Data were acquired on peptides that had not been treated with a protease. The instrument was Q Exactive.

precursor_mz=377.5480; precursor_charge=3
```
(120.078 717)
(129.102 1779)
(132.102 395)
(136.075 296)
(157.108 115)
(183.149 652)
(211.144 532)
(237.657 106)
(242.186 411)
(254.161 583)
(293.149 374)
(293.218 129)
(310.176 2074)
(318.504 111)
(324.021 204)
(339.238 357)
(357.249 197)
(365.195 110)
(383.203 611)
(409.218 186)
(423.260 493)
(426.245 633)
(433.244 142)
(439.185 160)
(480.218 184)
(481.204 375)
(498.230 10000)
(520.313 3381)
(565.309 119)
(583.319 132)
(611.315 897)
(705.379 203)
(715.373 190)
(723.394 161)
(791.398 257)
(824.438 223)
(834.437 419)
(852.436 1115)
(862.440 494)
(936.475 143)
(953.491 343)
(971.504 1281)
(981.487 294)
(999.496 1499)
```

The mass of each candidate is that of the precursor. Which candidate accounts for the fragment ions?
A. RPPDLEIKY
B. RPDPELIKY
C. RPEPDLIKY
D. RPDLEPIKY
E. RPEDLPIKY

RPEDLPIKY, labeled E. Matched b and y ions: 3 for A, 3 for B, 4 for C, 5 for D and 7 for E.

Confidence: 0.99
Peak identities: {"b4": 498.230, "y4": 520.313, "y2": 310.176, "b5": 611.315, "int(LP-28)": 183.149, "b3": 383.203, "b2": 254.161, "int(LP)": 211.144, "y3": 423.260, "int(IK)": 242.186, "b4-17": 481.204, "y2-17": 293.149, "int(PIK)": 339.238, "immonium Y": 136.075, "b4-18": 480.218, "a5": 583.319, "b3-18": 365.195}